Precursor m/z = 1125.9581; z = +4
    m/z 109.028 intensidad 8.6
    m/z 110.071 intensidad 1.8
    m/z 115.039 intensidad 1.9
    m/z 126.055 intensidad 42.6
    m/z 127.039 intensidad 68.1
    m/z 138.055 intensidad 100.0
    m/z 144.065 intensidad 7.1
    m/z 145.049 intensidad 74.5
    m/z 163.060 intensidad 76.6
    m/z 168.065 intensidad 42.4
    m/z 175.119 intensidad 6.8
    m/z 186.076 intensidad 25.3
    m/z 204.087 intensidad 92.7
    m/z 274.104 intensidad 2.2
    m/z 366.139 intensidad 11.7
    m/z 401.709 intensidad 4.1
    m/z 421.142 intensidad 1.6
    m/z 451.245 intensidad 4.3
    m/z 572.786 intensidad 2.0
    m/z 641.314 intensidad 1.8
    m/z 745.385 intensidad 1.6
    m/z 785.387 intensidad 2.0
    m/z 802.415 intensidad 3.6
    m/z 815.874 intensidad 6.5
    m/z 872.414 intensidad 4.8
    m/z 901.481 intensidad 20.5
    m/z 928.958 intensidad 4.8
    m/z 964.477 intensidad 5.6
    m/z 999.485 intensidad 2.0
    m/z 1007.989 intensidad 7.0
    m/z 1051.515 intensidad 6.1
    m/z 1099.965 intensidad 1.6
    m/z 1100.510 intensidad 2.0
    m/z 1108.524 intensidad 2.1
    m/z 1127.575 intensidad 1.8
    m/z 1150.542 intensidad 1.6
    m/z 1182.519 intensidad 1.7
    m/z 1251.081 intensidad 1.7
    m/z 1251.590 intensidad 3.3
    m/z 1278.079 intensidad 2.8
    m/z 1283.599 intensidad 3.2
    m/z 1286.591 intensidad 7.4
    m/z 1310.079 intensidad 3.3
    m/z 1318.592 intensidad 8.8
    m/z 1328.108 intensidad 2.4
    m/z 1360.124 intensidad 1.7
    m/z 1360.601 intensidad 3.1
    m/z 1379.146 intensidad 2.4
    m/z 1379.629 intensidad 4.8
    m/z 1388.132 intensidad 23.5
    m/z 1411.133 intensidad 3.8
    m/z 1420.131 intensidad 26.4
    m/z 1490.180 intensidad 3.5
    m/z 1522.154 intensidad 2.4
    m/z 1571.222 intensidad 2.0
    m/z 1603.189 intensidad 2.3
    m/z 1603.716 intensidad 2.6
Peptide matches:
1. ASDM(ox)N(HexNAc2Hex9)SSALISMMHQDVPWGMRR: fairly high
Mods: oxidation on M4 and an N-glycan of composition HexNAc2Hex9 on N5
Theoretical neutral mass: 4499.8105 Da
Error: -1.6 ppm
Explained intensity: 53%
Cleavages seen: 13 of 22
Protein: Lactase/phlorizin hydrolase (Lct, F8VPT3)
Residues: 1237-1259
Taxon: Mus musculus
Neutral mass: 4499.803 Da
Peak annotations: imm H = 110.071 | oxonium HexNAc fragment = 138.055 | oxonium HexNAc fragment = 144.065 | oxonium HexNAc-2H2O = 168.065 | y1 = 175.119 | oxonium HexNAc-H2O = 186.076 | oxonium HexNAc = 204.087 | b3 = 274.104 | oxonium HexHexNAc = 366.139 | y6++ = 401.709 | b4 = 421.142 | y7++ = 451.245 | y9++ = 572.786 | y10++ = 641.314 | y6-NH3 = 785.387 | y6 = 802.415 | y13++ = 815.874 | y14++ = 872.414 | y7 = 901.481 | y15++ = 928.958 | y16++ = 964.477 | y8-NH3 = 999.485 | y17++ = 1007.989 | y18++ = 1051.515 | y19++ = 1108.524 | Y0++ = 1318.592 | Y1++ = 1420.131

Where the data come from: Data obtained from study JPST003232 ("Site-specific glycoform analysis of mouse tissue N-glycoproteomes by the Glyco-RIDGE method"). The sample comes from Mus musculus. The sample: material: pancreas. The enzyme used for digestion was trypsin. Spectra from LTQ Orbitrap Velos.